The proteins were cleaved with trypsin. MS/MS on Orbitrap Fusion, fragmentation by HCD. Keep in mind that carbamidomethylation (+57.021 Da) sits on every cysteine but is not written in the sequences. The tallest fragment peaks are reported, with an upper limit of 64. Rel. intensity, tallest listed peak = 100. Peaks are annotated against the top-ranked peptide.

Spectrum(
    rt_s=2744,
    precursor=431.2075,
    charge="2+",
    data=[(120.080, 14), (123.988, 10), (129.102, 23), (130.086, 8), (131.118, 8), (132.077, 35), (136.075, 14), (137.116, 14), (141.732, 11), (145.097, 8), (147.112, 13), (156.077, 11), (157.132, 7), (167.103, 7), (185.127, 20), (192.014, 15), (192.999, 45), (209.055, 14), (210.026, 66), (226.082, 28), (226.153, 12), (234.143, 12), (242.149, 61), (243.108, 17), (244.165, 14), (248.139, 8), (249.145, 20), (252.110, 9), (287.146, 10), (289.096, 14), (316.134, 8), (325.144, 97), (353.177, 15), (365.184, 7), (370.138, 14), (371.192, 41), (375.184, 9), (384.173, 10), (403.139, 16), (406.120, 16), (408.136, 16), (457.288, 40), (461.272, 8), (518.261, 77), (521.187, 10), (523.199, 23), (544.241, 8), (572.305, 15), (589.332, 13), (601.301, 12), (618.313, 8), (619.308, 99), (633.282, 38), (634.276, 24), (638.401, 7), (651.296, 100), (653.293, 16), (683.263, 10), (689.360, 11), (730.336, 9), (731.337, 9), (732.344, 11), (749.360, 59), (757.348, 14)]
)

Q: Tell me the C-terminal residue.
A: R, that is, arginine.

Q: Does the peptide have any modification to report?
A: Affirmative: a heavy SILAC label on R7.

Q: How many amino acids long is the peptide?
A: Length: 7 residues.

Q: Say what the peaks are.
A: 185.127 is y1 +R(+10.01); 242.149 is y2 +G; 371.192 is y3 +E; 518.261 is y4 +F; 619.308 is y5 +T; 243.108 is b2 +NQ; 353.177 is y3-H2O; 601.301 is y5-H2O; 730.336 is y6-NH3; 365.184 is y6-H2O++; 226.082 is b2-NH3; 120.080 is Imm-F

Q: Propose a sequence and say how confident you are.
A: NQTFEGR(+10.01) [confident]

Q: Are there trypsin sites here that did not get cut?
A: Zero missed sites.

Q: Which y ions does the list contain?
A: y1, y2, y3, y4 and y5.

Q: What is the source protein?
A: Death-inducer obliterator 1 (DIDO1, Q9BTC0), residues 2080 to 2086.

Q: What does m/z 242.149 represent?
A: m/z: 242.149 | Ion: y2 | Description: the last 2 residues (GR), charge 1+